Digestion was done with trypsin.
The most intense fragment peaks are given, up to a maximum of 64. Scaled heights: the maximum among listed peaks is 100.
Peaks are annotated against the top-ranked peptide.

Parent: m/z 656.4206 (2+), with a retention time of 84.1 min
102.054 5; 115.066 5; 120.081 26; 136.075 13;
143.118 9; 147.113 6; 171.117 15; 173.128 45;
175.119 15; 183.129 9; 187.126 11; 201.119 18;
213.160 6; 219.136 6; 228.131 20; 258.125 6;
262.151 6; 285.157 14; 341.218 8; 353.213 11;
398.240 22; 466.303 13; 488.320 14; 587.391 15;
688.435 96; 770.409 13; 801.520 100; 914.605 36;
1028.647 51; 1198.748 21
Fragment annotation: {"801.520": "y7", "688.435": "y6", "1028.647": "y9", "914.605": "y8", "398.240": "b4", "1198.748": "y11", "175.119": "y1", "587.391": "y5", "285.157": "GLN internal", "488.320": "y4", "143.118": "a2", "341.218": "LNL internal", "262.151": "y2", "213.160": "VL internal"}
Rank 1: IGLNLITVLISR (confidence 0.99)
Modified residues: none
Theoretical neutral mass: 1310.8286 Da
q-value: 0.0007
Neutral mass: 1310.827 Da
Order not fixed by the main ion series: G2-L3